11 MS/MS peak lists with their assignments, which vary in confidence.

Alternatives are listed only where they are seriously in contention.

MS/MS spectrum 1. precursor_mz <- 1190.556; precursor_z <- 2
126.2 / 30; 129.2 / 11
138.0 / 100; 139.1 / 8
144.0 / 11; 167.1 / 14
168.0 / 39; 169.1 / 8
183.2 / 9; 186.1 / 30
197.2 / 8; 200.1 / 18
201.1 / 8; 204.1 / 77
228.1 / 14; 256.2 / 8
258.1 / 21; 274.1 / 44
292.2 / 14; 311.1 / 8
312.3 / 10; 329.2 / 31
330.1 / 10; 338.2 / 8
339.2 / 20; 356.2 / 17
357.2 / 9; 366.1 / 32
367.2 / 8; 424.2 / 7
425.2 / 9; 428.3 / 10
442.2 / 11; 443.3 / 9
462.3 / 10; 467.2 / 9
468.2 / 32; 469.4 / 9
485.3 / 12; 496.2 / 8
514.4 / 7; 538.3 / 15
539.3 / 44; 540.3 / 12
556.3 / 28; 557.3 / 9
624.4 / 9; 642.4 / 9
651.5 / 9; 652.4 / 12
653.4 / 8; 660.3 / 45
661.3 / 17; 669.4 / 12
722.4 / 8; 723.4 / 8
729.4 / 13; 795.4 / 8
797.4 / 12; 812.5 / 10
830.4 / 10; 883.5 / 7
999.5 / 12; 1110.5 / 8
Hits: {"QVQEAIAGISNAAQATS[Phospho]PTDEAK": "95%"}
Calculated monoisotopic mass: 2379.0955 Da | Protein match: Catenin alpha-2 (CTNNA2, P26232) | Taxon: Homo sapiens | Stretches of unproven order: Q1-V2, A7-G8, I9-Q14, A15-S17, P18-T19, D20-K23
Explained peaks: 462.3: y4, 660.3: y6, 999.5: y9, 228.1: b2, 356.2: b3, 485.3: b4, 556.3: b5, 669.4: b6, 797.4: b8, 129.2: y1-H2O, 329.2: y3-H2O, 642.4: y6-H2O, 729.4: y7-H3PO4, 830.4: y8-H3PO4, 1110.5: y10-NH3, 338.2: b3-H2O, 339.2: b3-NH3, 467.2: b4-H2O, 468.2: b4-NH3, 538.3: b5-H2O, 539.3: b5-NH3, 652.4: b6-NH3, 722.4: b7-H2O, 723.4: b7-NH3, 200.1: a2 or y2-H2O, 469.4: b4-NH3 iso1, 540.3: b5-NH3 iso1, 557.3: b5 iso1, 661.3: y6 iso1

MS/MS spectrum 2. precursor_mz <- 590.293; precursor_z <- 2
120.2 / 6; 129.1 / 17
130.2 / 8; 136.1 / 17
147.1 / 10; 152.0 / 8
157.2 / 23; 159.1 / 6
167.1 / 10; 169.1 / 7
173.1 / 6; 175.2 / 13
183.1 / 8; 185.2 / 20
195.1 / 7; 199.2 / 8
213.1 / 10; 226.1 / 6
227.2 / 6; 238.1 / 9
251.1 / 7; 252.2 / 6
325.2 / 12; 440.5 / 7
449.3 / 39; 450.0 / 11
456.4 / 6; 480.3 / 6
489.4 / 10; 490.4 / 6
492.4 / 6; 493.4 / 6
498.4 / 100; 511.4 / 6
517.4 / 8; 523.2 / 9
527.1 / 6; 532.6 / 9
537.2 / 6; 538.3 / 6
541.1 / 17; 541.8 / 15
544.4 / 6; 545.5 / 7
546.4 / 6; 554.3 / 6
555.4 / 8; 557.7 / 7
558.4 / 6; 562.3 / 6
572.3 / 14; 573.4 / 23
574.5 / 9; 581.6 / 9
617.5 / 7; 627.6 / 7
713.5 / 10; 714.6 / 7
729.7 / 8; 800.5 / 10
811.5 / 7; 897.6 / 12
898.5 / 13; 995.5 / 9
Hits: {"ALPSAS[Phospho]PTSIR": "95%"}
Calculated monoisotopic mass: 1178.5697 Da | Protein match: Gamma-aminobutyric acid receptor subunit alpha-4 (GABRA4, P48169) | Taxon: Homo sapiens | Stretches of unproven order: A1-L2, A5-S6, P7-I10
Explained peaks: 175.2: y1, 573.4: y5, 811.5: y7, 898.5: y8, 450.0: y8 2+, 995.5: y9, 498.4: y9 2+, 185.2: b2, 555.4: y5-H2O, 713.5: y7-H3PO4, 800.5: y8-H3PO4, 897.6: y9-H3PO4, 449.3: y9-H3PO4 2+, 489.4: y9-H2O 2+, 167.1: b2-H2O, 157.2: a2 or y1-H2O, 581.6: precursor-H2O 2+, 574.5: y5 iso1

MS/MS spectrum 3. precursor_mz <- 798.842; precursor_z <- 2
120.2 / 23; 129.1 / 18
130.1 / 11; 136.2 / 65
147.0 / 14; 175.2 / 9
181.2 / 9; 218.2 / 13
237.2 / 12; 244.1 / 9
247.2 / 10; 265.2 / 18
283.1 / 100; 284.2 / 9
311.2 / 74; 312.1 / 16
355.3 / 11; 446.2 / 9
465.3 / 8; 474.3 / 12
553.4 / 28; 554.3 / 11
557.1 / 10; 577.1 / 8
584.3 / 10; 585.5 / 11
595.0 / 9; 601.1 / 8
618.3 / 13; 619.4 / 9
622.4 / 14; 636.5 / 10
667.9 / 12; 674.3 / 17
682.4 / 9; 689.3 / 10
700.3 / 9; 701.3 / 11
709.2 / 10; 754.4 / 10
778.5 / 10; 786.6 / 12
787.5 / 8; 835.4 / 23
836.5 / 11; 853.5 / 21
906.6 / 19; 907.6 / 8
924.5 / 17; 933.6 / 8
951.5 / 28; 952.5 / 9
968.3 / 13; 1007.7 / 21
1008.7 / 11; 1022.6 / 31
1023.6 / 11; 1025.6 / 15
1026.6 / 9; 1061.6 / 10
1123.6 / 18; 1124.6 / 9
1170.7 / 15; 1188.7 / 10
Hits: {"FYYTAGSSS[Phospho]PTHAK": "85%", "FYYTAGSS[Phospho]SPTHAK": "10%"}
Calculated monoisotopic mass: 1595.6657 Da | Protein match: Claudin-11 (CLDN11, O75508) | Taxon: Homo sapiens | Stretches of unproven order: F1-Y2, G6-S9, P10-T11
Explained peaks, assuming the first: 147.0: y1, 218.2: y2, 355.3: y3, 553.4: y5, 951.5: y9, 1022.6: y10, 1123.6: y11, 311.2: b2, 474.3: b3, 129.1: y1-H2O, 622.4: y6-H3PO4, 853.5: y9-H3PO4, 924.5: y10-H3PO4, 1025.6: y11-H3PO4, 1188.7: y12-H3PO4, 595.0: y12-H3PO4 2+, 283.1: a2, 136.2: imm. Y, 554.3: y5 iso1, 952.5: y9 iso1, 1023.6: y10 iso1, 1026.6: y11-H3PO4 iso1, 1124.6: y11 iso1

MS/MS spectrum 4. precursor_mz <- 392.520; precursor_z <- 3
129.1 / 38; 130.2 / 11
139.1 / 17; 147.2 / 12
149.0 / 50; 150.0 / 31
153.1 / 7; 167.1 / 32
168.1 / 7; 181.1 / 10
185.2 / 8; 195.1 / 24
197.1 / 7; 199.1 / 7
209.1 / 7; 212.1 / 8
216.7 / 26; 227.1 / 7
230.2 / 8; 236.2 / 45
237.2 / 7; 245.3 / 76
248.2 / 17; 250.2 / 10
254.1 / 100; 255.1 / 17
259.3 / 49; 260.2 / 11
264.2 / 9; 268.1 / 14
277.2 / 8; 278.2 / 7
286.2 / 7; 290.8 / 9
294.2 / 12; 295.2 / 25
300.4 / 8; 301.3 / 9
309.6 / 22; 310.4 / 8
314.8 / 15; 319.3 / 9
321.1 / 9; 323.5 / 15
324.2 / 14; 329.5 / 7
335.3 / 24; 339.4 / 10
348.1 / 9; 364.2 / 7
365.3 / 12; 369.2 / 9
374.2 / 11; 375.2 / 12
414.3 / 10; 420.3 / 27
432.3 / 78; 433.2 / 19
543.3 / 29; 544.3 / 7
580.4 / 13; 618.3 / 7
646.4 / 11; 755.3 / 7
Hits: {"RPPS[Phospho]PEPSTK": "99%"}
Calculated monoisotopic mass: 1174.5384 Da | Protein match: Spectrin beta chain, non-erythrocytic 1 (SPTBN1, Q01082) | Taxon: Homo sapiens | Stretches of unproven order: R1-P2, P3-E6
Explained peaks: 147.2: y1, 248.2: y2, 335.3: y3, 432.3: y4, 254.1: b2, 230.2: y2-H2O, 414.3: y4-H2O, 236.2: b2-H2O, 420.3: b4-H3PO4, 259.3: b5-H3PO4 2+, 646.4: b6-H3PO4, 129.1: a1 or y1-H2O, 433.2: y4 iso1

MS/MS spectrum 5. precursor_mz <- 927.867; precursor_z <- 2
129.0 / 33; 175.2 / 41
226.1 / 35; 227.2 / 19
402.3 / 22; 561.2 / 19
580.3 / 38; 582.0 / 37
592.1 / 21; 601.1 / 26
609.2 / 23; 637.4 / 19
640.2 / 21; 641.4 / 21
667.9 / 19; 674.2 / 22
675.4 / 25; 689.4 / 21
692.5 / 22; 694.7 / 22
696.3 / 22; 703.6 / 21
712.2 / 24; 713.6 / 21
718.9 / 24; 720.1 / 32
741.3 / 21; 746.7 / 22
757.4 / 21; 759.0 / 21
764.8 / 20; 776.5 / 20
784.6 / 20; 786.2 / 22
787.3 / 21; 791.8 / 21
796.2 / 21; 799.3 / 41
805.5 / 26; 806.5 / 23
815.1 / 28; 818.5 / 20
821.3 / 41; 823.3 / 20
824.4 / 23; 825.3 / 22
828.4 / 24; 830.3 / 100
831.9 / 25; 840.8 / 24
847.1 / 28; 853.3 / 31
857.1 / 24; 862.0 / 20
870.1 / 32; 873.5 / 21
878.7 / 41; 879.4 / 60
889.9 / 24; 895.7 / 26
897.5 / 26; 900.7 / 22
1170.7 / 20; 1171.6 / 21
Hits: not identified

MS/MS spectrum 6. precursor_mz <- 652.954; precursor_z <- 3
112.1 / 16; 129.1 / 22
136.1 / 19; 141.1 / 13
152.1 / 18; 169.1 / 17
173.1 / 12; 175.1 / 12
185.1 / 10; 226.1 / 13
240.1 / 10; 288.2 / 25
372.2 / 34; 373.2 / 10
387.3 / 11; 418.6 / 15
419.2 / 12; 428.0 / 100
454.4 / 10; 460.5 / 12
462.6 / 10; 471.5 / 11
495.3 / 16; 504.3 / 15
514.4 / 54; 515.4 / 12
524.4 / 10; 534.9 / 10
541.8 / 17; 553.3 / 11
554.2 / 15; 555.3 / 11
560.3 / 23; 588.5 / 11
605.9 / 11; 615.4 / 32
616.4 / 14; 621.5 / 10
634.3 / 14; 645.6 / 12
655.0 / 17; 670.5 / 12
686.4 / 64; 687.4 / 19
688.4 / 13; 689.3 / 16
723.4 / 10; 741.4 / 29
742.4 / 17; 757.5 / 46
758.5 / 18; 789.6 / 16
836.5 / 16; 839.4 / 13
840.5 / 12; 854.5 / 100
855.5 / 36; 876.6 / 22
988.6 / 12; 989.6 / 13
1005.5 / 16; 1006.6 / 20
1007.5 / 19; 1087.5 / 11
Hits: {"AESPES[Phospho]SAIESTQSTPQK": "40%", "AESPESS[Phospho]AIESTQSTPQK": "30%", "AES[Phospho]PESSAIESTQSTPQK": "25%"}
Protein match: Sister chromatid cohesion protein PDS5 homolog B (PDS5B, Q9NTI5) | Taxon: Homo sapiens
Explained peaks, assuming the first: 372.2: y3, 560.3: y5, 789.6: y7, 876.6: y8, 1005.5: y9, 288.2: b3, 514.4: b5, 839.4: b8, 741.4: b8-H3PO4, 854.5: b9-H3PO4, 428.0: b9-H3PO4 2+, 173.1: a2, 670.5: y6-H2O or b7-H3PO4, 373.2: y3 iso1, 515.4: b5 iso1, 742.4: b8-H3PO4 iso1, 855.5: b9-H3PO4 iso1

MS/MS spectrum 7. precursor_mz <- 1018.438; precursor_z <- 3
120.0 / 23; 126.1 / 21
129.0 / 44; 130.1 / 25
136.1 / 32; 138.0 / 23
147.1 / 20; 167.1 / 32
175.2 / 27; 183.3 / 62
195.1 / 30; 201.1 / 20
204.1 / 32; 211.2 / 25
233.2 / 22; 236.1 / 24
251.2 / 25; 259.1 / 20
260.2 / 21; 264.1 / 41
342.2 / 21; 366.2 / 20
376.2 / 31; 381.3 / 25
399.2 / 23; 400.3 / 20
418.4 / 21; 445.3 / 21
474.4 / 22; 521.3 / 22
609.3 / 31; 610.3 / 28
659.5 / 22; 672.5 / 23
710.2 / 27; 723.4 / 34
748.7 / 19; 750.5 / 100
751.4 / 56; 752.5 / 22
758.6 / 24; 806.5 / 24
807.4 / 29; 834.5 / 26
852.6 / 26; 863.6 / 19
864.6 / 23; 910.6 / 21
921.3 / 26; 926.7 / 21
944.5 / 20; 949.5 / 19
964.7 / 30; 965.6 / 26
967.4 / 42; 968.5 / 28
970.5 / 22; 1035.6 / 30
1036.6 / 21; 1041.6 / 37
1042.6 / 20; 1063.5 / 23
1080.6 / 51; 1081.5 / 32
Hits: {"EVHDELEDLPS[Phospho]PPPPLS[Phospho]PPPTTS[Phospho]PHK": "85%", "EVHDELEDLPS[Phospho]PPPPLS[Phospho]PPPTT[Phospho]SPHK": "5%", "EVHDELEDLPS[Phospho]PPPPLS[Phospho]PPPT[Phospho]TSPHK": "5%"}
Calculated monoisotopic mass: 3052.2909 Da | Protein match: Gephyrin (GPHN, Q9NQX3) | Taxon: Homo sapiens | Stretches of unproven order: E1-H3, D4-L6, P10-P13, P14-S17, T21-S23, P24-H25
Explained peaks, assuming the first: 147.1: y1, 381.3: y3, 750.5: y6, 944.5: y8, 1041.6: y9, 521.3: y9 2+, 758.6: y13 2+, 366.2: b3, 723.4: b6, 852.6: b7, 967.4: b8, 1080.6: b9, 129.0: y1-H2O, 211.2: b2-H2O, 834.5: b7-H2O, 949.5: b8-H2O, 672.5: b12-H3PO4 2+, 201.1: a2, 751.4: y6 iso1, 968.5: b8 iso1, 1042.6: y9 iso1, 1081.5: b9 iso1

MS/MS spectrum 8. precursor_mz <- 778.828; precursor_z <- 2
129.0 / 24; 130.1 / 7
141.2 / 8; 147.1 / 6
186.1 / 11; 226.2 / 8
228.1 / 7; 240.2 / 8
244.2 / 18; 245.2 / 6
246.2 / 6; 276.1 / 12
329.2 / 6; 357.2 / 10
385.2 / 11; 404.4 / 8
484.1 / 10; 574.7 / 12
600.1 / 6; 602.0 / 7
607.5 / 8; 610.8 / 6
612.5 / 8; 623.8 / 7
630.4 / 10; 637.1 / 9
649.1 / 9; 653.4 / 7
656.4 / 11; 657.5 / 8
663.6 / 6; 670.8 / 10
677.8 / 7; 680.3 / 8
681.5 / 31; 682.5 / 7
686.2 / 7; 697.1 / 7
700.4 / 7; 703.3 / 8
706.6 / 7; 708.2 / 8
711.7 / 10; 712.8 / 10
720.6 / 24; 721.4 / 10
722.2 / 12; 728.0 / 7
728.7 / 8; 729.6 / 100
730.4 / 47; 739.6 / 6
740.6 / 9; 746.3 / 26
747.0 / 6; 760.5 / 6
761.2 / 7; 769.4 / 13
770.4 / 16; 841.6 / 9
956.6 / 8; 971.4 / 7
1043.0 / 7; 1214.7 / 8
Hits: {"GSTEQDAAS[Phospho]PEKEK": "99%"}
Calculated monoisotopic mass: 1555.6403 Da | Protein match: Amyloid beta precursor like protein 1 (APLP1, P51693) | Taxon: Homo sapiens | Stretches of unproven order: G1-T3, E4-A8, P10-E11
Explained peaks: 147.1: y1, 276.1: y2, 404.4: y3, 630.4: y5, 656.4: y11 2+, 760.5: b8, 129.0: y1-H2O, 841.6: y8-H3PO4, 956.6: y9-H3PO4, 607.5: y11-H3PO4 2+, 228.1: b3-H2O, 357.2: b4-H2O, 600.1: b6-H2O, 729.6: precursor-H3PO4 2+

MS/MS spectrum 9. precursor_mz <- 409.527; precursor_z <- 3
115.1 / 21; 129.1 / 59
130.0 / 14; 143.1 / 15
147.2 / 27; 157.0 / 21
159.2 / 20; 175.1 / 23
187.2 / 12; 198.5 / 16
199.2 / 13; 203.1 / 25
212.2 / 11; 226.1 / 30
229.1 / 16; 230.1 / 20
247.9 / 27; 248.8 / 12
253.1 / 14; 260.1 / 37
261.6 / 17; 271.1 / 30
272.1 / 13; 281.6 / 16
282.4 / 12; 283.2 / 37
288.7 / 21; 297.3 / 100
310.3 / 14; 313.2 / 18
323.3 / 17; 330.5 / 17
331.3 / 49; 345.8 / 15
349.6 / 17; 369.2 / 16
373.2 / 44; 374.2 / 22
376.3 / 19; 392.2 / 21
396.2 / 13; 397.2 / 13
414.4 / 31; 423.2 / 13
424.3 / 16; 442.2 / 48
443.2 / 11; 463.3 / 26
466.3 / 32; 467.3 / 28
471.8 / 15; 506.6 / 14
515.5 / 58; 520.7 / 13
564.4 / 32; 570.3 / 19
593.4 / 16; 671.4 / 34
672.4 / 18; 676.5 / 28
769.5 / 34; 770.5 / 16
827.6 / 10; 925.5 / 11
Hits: {"VSDGVTKS[Phospho]PEK": "85%", "VSDGVT[Phospho]KSPEK": "15%"}
Calculated monoisotopic mass: 1225.5591 Da | Protein match: Microtubule-associated protein 2 (MAP2, P11137) | Taxon: Homo sapiens | Stretches of unproven order: G4-V5, T6-S8, P9-E10
Explained peaks, assuming the first: 147.2: y1, 373.2: y3, 769.5: y6, 925.5: y8, 463.3: y8 2+, 520.7: y9 2+, 564.4: y10 2+, 187.2: b2, 129.1: y1-H2O, 442.2: y4-H3PO4, 414.4: y8-H3PO4 2+, 515.5: y10-H3PO4 2+, 159.2: a2, 443.2: y4-H3PO4 iso1, 770.5: y6 iso1

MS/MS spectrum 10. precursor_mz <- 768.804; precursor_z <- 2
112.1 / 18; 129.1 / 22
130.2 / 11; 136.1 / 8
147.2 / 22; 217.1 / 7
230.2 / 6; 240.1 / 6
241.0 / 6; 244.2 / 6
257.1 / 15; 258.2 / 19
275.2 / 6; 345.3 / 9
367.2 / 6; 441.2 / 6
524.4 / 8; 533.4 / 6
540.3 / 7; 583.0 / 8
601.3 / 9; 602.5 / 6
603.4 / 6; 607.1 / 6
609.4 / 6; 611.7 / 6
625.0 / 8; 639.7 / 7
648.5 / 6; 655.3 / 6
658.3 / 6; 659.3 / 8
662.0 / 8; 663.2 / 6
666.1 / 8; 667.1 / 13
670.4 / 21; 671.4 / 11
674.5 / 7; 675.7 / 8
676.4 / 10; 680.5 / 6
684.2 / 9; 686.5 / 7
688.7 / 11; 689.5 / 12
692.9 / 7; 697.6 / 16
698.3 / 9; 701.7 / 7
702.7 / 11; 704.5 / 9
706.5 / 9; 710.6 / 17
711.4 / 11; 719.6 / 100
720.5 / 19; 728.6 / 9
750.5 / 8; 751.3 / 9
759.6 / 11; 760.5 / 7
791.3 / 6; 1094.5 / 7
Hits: {"KS[Phospho]NYFMPFS[Phospho]AGK": "45%", "KSNY[Phospho]FMPFS[Phospho]AGK": "30%", "HSTENDS[Phospho]PTNVQQ": "5%"}
Explained peaks, assuming the first: 147.2: y1, 275.2: y3, 129.1: y1-H2O, 257.1: y3-H2O, 258.2: y3-NH3, 583.0: b9-H3PO4 2+, 719.6: precursor-H3PO4 2+, 759.6: precursor-H2O 2+, 136.1: imm. Y

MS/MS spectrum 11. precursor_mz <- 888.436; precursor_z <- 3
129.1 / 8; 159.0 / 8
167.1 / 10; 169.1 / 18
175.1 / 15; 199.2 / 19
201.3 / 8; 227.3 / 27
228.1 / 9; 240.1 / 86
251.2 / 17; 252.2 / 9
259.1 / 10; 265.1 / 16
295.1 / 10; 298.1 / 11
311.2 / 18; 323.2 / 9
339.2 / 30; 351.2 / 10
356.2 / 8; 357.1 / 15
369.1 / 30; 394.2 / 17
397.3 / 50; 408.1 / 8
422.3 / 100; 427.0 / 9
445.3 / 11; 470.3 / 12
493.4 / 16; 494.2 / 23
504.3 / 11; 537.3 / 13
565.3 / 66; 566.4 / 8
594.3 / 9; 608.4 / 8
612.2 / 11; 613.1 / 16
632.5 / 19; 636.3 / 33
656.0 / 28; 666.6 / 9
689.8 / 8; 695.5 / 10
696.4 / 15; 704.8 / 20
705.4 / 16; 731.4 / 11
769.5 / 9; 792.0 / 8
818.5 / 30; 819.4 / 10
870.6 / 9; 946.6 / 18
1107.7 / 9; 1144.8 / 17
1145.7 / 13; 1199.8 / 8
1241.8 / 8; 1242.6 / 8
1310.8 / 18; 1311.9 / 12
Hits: not identified

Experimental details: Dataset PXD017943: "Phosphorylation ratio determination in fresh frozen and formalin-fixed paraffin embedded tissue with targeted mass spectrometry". The analysed material came from Homo sapiens. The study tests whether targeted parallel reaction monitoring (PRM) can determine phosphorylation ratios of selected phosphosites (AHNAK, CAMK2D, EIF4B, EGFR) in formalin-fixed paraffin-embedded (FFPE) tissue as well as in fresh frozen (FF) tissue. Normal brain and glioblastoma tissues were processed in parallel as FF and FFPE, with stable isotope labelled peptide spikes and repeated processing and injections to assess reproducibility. Tandem mass spectra were obtained on Orbitrap Fusion Lumos. The fragment scans are low resolution (about ±0.5 m/z).